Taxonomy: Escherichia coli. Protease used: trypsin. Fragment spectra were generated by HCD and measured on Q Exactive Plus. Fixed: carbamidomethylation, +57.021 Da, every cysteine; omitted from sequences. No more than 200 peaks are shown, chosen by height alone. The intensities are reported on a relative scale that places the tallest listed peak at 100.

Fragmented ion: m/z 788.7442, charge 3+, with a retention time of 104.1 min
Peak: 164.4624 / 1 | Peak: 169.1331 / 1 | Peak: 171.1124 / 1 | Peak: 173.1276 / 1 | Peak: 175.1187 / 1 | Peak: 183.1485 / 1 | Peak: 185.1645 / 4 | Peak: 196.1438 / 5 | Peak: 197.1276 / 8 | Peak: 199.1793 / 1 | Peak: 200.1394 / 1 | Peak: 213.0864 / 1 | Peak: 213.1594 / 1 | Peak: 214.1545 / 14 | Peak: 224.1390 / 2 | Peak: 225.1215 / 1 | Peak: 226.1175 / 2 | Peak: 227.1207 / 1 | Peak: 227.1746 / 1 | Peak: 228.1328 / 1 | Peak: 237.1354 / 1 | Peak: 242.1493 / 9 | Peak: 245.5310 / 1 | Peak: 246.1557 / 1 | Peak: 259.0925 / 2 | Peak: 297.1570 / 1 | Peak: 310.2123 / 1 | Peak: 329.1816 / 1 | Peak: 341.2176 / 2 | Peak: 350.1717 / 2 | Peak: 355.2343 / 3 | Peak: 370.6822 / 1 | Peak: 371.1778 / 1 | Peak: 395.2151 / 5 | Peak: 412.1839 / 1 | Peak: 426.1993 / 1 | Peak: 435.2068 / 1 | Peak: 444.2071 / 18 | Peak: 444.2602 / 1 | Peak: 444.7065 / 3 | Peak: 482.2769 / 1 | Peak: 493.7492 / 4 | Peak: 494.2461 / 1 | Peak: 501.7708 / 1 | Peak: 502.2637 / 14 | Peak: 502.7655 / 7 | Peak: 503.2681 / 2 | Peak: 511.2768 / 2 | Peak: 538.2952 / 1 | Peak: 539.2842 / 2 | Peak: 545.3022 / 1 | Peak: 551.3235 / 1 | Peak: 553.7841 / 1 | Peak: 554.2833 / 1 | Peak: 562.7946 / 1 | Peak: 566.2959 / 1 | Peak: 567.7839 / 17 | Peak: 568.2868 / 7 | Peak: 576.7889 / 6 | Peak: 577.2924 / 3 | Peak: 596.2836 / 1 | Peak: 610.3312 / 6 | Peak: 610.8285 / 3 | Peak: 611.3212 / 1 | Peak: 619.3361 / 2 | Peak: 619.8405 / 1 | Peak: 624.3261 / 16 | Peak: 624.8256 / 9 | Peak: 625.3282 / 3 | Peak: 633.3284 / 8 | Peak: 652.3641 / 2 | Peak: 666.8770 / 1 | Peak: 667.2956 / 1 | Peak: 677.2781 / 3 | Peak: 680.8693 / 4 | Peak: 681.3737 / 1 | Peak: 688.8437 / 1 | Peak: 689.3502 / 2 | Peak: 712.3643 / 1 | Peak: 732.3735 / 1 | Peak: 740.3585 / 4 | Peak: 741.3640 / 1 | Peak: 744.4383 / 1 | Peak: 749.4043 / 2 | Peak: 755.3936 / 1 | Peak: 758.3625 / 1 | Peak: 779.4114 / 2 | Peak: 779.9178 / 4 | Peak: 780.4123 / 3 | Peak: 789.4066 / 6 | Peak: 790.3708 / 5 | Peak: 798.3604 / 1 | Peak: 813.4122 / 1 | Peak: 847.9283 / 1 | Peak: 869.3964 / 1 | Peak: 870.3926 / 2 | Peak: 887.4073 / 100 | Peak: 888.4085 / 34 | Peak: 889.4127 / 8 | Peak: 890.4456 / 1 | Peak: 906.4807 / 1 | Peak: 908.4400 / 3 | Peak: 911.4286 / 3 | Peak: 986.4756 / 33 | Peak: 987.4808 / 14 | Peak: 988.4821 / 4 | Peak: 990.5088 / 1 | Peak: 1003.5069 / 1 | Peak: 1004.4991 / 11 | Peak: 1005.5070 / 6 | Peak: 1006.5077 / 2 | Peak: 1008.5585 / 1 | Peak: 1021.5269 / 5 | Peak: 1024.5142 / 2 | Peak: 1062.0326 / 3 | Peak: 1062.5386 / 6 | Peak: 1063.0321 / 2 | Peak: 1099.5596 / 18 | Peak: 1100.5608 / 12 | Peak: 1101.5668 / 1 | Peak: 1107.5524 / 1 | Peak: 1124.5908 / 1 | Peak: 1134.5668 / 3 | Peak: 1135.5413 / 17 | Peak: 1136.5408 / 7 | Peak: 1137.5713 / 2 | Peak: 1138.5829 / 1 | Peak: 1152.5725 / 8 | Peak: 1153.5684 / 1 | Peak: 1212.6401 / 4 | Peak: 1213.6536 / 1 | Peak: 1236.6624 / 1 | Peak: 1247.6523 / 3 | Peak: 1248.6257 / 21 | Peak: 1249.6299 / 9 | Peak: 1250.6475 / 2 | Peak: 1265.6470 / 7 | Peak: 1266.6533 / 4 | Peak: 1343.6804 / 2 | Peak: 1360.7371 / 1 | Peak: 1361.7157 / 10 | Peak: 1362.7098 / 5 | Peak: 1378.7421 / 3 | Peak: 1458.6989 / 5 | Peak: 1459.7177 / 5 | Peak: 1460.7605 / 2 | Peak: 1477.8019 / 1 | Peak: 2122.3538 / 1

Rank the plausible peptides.
1. QLIN(+0.98)TVHVDMLIVPLRDEEE - 95%

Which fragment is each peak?
887.4073: y7, 888.4085: y7 13C, 986.4756: y8, 1248.6257: b11-NH3, 444.2071: y7++, 1099.5596: y9, 1135.5413: b10-NH3, 567.7839: b10-H2O++, 624.3261: b11-H2O++, 502.2637: b9-H2O++, 987.4808: y8 13C, 214.1545: a2, 1100.5608: y9 13C, 1004.4991: b9-NH3, 1361.7157: b12-NH3, 1249.6299: b11-NH3 13C, 242.1493: b2, 624.8256: b11-H2O++ 13C, 889.4127: y7 13C2, 197.1276: int VP, 1152.5725: b10, 633.3284: b11++, 502.7655: b9-H2O++ 13C, 1265.6470: b11, 1136.5408: b10-NH3 13C, 568.2868: b10-H2O++ 13C, 576.7889: b10++, 1062.5386: y18++ 13C, 1005.5070: b9-NH3 13C, 395.2151: b7-H2O++, 1021.5269: b9, 1458.6989: y12, 1362.7098: b12-NH3 13C, 493.7492: y8++, 988.4821: y8 13C2, 1212.6401: y10, 1266.6533: b11 13C, 740.3585: int PLRDEE, 680.8693: b12-H2O++, 185.1645: int IV-CO, 1062.0326: y18++, 625.3282: b11-H2O++ 13C2, 677.2781: y5, 444.7065: y7++ 13C, 577.2924: b10++ 13C, 1247.6523: b11-H2O, 1134.5668: b10-H2O, 1378.7421: b12, 355.2343: b3, 224.1390: b2-H2O, 1006.5077: b9-NH3 13C2, 1063.0321: y18++ 13C2, 1460.7605: b13-NH3, 259.0925: y2-H2O, 779.4114: b14-NH3++, 1343.6804: y11, 870.3926: y7-NH3, 652.3641: b6-H2O, 503.2681: b9-H2O++ 13C2, 869.3964: y7-H2O, 1101.5668: y9 13C2, 494.2461: y8++ 13C, 199.1793: int LI-CO, 1153.5684: b10 13C, 169.1331: int VP-CO, 310.2123: int IVP, 741.3640: int PLRDEE 13C, 227.1746: int LI, 213.1594: int IV, 847.9283: y14++, 1213.6536: y10 13C, 554.2833: b5-NH3, 1003.5069: b9-H2O, 1360.7371: b12-H2O, 681.3737: b12-H2O++ 13C, 435.2068: y7-H2O++, 1477.8019: b13, 225.1215: b2-NH3, 237.1354: int VH

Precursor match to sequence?
A theoretical m/z of 788.7420 puts the error at +2.8 ppm.